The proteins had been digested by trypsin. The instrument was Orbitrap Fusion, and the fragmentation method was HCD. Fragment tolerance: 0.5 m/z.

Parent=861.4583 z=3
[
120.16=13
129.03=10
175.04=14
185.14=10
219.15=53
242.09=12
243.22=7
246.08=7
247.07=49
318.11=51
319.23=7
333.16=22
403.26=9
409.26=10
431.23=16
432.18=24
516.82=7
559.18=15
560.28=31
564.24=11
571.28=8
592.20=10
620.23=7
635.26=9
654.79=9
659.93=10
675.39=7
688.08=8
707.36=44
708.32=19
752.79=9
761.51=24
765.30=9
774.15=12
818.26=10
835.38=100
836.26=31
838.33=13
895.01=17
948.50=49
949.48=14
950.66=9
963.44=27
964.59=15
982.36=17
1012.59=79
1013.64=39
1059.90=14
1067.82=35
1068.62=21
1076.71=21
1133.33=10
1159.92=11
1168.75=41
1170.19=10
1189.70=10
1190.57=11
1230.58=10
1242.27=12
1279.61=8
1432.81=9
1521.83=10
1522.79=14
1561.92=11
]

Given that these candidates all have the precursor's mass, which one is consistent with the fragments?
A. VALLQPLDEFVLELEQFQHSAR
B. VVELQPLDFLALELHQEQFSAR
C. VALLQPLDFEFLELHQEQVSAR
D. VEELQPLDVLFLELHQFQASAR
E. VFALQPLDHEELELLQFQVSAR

The answer is VFALQPLDHEELELLQFQVSAR, option E.

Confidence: very strong
Fragment assignments: y1 at 175.04 | y2 at 246.08 | y3 at 333.16 | y4 at 432.18 | y5 at 560.28 | y6 at 707.36 | y7 at 835.38 | y8 at 948.50 | y10 at 1190.57 | y12 at 1432.81 | y13 at 1561.92 | y17^2+ at 1012.59 | y17^3+ at 675.39 | y18^2+ at 1076.71 | y19^2+ at 1133.33 | y20^2+ at 1168.75 | y21^2+ at 1242.27 | b2 at 247.07 | b3 at 318.11 | b4 at 431.23 | b5 at 559.18 | b11 at 1279.61 | b13 at 1521.83 | b13^2+ at 761.51 | a2 at 219.15 | a4 at 403.26 | b13-NH3^2+ or b13-H2O^2+ at 752.79 | b14^2+ or y7-NH3 at 818.26 | immonium F at 120.16 | y6 13C at 708.32 | y7 13C at 836.26 | y8 13C at 949.48